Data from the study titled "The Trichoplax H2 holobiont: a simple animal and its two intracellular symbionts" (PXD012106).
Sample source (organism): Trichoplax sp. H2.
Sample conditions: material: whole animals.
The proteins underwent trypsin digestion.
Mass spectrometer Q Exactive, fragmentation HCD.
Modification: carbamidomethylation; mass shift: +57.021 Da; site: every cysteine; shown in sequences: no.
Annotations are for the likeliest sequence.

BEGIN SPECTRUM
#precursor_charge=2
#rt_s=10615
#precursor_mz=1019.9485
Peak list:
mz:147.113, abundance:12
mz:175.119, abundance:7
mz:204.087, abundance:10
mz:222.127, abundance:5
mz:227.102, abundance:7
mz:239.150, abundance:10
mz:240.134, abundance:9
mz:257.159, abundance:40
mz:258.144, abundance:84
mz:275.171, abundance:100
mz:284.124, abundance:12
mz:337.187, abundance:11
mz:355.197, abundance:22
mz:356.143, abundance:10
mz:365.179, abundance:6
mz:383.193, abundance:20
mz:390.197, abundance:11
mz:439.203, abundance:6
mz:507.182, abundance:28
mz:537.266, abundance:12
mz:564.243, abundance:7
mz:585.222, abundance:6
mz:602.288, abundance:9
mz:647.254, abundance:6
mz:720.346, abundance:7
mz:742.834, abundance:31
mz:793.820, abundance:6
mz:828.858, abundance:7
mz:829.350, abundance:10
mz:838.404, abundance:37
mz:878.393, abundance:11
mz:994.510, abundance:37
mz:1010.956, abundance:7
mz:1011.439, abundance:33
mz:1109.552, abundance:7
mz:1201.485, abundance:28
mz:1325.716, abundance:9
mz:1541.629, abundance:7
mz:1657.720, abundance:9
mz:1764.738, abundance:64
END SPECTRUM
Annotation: 147.113: y1 | 275.171: y2 | 390.197: y3 | 537.266: y4 | 838.404: y7 | 994.510: y8 | 742.834: y12^2+ | 828.858: y14^2+ | 878.393: y15^2+ | 284.124: b3 | 383.193: b4 | 1201.485: b11 | 1764.738: b16 | 257.159: y2-18 | 258.144: y2-17 | 365.179: b4-18 | 355.197: a4 | 1010.956: precursor-18^2+ | 1011.439: precursor-17^2+ | 564.243: int PGFFD
Matches:
1. (pyro)-QATVGDCNTDRPGFFDQK - 99%
PTMs: cyclisation to pyroglutamate on the N-terminus
Chemical formula: C86H127N25O31S
Calculated monoisotopic mass: 2037.8851 Da
Precursor mass error: -1.3 ppm
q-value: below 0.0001
Source protein: ACB domain-containing protein (TRIADDRAFT_35747, B3RQT0)
Measured neutral mass: 2037.882 Da
Stretches of unproven order: Q1-T3, G5-D6, C7-D10, P12-F14